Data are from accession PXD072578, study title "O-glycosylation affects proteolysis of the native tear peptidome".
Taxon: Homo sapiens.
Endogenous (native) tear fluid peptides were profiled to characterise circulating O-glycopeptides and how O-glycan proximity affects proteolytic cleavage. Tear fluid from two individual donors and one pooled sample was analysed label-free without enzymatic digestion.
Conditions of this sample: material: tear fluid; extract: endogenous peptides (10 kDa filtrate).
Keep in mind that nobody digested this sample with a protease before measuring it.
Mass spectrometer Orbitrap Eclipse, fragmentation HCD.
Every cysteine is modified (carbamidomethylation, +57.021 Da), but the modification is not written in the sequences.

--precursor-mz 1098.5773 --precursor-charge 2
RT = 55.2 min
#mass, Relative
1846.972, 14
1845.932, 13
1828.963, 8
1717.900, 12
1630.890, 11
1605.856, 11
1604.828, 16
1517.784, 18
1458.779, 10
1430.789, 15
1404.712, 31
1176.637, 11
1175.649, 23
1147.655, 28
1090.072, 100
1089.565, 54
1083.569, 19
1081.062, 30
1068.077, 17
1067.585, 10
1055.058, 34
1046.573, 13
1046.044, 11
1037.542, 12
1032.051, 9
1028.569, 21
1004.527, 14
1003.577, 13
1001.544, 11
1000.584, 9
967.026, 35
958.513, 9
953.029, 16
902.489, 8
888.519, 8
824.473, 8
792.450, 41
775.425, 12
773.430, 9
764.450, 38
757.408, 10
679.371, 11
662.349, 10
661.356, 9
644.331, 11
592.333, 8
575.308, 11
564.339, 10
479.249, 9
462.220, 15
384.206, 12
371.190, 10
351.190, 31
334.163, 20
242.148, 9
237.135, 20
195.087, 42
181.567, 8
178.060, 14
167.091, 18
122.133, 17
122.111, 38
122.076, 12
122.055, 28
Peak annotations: 1404.712 y13; 1517.784 y14 +L; 1604.828 y15 +S; 1717.900 y16 +L; 1001.544 y18^2 +RQ; 195.087 b2 +GH; 351.190 b3 +R; 479.249 b4 +Q; 592.333 b5 +L; 679.371 b6 +S; 792.450 b7 +L; 902.489 b16^2; 967.026 b17^2 +E; 1046.044 b19^2 +AS; 1828.963 y17-NH3; 334.163 b3-NH3; 462.220 b4-NH3; 575.308 b5-NH3; 661.356 b6-H2O; 662.349 b6-NH3; 775.425 b7-NH3; 1028.569 b9-NH3; 1175.649 b10-NH3; 1458.779 b13-NH3; 773.430 b14-NH3^2; 958.513 b17-NH3^2; 1037.542 b19-NH3^2; 167.091 a2; 564.339 a5; 764.450 a7; 1089.565 p-H2O^2; 1090.072 p-NH3^2; 242.148 int(QL); 371.190 int(LQE)
Rank 1: GHRQLSLPRFPSVSLQEASS, probability 0.90
Precursor error: -2.1 ppm
Matched intensity: 59%
Bond coverage: 9 of 19
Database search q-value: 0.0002
Observed mass: 2195.140 Da